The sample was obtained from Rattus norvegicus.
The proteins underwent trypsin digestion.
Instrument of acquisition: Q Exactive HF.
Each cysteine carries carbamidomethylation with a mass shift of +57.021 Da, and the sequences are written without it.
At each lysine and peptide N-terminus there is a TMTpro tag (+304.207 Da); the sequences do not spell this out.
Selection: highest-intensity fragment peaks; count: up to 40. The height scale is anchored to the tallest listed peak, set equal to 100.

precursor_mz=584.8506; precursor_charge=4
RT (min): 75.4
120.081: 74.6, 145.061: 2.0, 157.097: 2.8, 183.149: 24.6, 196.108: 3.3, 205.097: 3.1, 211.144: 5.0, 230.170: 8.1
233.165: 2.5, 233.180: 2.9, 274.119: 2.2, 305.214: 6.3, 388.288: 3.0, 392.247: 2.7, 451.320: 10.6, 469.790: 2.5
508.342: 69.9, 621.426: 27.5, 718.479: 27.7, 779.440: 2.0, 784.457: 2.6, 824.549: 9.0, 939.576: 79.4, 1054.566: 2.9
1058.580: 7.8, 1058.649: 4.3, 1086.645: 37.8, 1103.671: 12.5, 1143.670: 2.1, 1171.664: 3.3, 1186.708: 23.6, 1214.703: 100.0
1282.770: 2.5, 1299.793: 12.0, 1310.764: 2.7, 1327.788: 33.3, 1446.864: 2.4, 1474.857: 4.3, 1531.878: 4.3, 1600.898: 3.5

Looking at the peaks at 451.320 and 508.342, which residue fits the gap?
Gap: 57.022 | Match: glycine (G) | Residue mass: 57.021

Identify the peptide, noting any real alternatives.
SKDFQLFGSPLGK
Estimated confidence: very strong

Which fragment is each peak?
1214.70 b5; 939.58 b3; 120.08 imm F; 508.34 y2; 1086.65 b4; 1327.79 b6; 718.48 y4; 621.43 y3; 183.15 int. PL-CO; 1186.71 a5; 1299.79 a6; 451.32 y1; 824.55 b2; 305.21 intact tag; 211.14 int. PL; 1474.86 b7; 1531.88 b8; 1058.65 a4; 1600.90 b9-H2O; 205.10 int. FG; 1310.76 b6-NH3; 392.25 b1; 1446.86 a7; 145.06 int. GS

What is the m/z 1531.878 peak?
The peak at m/z 1531.878 is the ion b8, which here means the first 8 residues (SKDFQLFG), charge 1+.

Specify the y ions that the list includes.
y1, y2, y3 and y4.